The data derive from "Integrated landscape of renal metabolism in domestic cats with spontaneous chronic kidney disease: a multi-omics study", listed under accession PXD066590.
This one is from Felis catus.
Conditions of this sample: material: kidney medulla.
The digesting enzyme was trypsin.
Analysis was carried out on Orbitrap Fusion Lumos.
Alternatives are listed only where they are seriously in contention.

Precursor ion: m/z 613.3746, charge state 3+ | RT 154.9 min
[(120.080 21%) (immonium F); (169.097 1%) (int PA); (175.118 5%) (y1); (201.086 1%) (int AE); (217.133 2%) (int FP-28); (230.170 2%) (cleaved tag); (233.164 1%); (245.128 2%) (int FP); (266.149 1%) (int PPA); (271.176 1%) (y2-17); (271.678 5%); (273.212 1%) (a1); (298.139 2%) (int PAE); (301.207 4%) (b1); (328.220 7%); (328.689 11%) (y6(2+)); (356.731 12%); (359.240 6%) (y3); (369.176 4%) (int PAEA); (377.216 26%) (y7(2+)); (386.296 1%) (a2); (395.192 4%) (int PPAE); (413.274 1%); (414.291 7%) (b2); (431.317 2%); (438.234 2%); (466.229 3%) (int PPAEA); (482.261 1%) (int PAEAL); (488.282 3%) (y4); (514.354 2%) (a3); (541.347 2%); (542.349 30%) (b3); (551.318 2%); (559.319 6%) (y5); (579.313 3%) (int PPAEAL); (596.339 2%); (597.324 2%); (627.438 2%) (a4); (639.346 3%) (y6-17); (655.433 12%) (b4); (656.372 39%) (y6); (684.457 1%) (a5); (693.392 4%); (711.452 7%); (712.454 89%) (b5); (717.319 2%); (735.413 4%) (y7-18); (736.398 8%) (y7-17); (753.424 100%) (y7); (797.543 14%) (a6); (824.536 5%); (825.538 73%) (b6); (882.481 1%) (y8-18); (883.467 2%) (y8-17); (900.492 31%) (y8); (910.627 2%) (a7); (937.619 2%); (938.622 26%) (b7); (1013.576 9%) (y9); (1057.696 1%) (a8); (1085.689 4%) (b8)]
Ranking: {"(tmt)-ALQLGLLFPPAEALR": 0.99}
Modifications: a TMT 6/10/11-plex tag on the N-terminus
Chemical formula: C84[13C]4H145N20[15N]O21
Theoretical neutral mass: 1837.1028 Da
Precursor mass error: -0.5 ppm
Matched intensity: 91%
Bonds covered: 13 of 14
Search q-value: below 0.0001
Source protein: Enoyl-CoA delta isomerase 1 (ECI1, A0ABI7WFY7)
Organism: Felis catus
Observed mass: 1837.102 Da
Order not shown by the fragments: A13-L14